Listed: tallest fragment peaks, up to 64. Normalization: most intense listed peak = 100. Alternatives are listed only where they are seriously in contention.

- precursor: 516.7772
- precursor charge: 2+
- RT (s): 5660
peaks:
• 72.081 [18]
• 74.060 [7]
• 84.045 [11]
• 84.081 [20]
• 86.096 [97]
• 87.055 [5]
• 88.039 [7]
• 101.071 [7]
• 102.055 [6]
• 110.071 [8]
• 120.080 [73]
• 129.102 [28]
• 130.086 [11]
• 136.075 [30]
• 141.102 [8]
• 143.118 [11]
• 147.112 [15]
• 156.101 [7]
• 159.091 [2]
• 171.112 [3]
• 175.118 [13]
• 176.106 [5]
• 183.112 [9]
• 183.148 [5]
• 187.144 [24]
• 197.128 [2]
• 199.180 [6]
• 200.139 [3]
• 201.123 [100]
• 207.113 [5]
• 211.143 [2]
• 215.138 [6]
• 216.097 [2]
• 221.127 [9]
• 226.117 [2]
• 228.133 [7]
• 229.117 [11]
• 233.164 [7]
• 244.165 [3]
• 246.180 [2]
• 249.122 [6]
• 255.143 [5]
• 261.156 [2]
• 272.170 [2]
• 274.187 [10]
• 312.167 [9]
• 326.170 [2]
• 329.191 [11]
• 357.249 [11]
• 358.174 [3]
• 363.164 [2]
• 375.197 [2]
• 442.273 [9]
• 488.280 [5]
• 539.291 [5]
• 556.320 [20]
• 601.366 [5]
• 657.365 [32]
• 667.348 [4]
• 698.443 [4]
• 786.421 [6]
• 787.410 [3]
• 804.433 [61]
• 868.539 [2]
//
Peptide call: DIFTNLGPR
ID confidence: very high, 99%
Modifications: none
Precursor mass error: -0.1 ppm
Intensity explained: 64%
Cleavages seen: 7 of 8
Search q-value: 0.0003
Source protein: ubiquitinyl hydrolase 1 (MEDL_16829, A0A8S3R4V8)
Location: 800-808
Observed mass: 1031.540 Da
Peaks accounted for:
imm(T)	74.060
imm(L/I)	86.096
imm(N)	87.055
a1	88.039
imm(F)	120.080
int(LG-CO)	143.118
int(LG)	171.112
y1	175.118
int(NL-CO)	200.139
a2	201.123
int(TN)	216.097
int(FT-CO)	221.127
int(NL)	228.133
b2	229.117
int(FT)	249.122
y2-NH3	255.143
y2	272.170
y3-NH3	312.167
y3	329.191
b3-H2O	358.174
int(FTN)	363.164
y4	442.273
y5-NH3	539.291
y5	556.320
y6	657.365
y7-H2O	786.421
y7-NH3	787.410
y7	804.433

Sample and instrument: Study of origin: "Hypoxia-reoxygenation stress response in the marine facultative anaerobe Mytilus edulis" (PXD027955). Source organism: Mytilus edulis. Sample conditions: material: digestive gland mitochondria; extract: phosphoprotein enrichment; treatment: hypoxia-reoxygenation (10 min anoxia, 15 min reoxygenation). Proteolysis: trypsin. Acquired on Q Exactive.